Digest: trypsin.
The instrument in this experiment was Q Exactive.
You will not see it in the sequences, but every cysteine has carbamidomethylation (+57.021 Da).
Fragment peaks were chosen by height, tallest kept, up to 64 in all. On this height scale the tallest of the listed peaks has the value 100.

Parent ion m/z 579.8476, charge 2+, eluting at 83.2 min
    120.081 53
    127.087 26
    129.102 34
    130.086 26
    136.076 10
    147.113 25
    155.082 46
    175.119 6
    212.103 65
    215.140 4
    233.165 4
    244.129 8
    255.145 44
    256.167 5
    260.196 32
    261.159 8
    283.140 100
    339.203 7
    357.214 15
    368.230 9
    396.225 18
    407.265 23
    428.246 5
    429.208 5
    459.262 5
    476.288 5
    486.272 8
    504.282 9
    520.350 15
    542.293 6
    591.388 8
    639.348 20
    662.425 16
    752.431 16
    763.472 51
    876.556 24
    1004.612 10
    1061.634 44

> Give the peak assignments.
* 283.140 = b4
* 212.103 = b3
* 120.081 = Imm-F
* 763.472 = y7
* 155.082 = b2
* 1061.634 = y11
* 255.145 = a4
* 129.102 = y1-H2O
* 260.196 = y2
* 127.087 = a2
* 130.086 = y1-NH3
* 147.113 = y1
* 876.556 = y8
* 407.265 = y3
* 639.348 = b8
* 396.225 = b5
* 662.425 = y6
* 752.431 = b9
* 520.350 = y4
* 357.214 = int(AITA)
* 1004.612 = y10
* 368.230 = a5
* 261.159 = int(LF)
* 244.129 = int(TAA)
* 591.388 = y5
* 256.167 = int(AAL)
* 215.140 = int(IT)
* 233.165 = int(LF-CO)

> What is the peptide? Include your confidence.
PGGAITAALFLK, 0.99

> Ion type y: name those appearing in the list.
y1, y2, y3, y4, y5, y6, y7, y8, y10 and y11.

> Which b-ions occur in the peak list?
b2, b3, b4, b5, b8 and b9.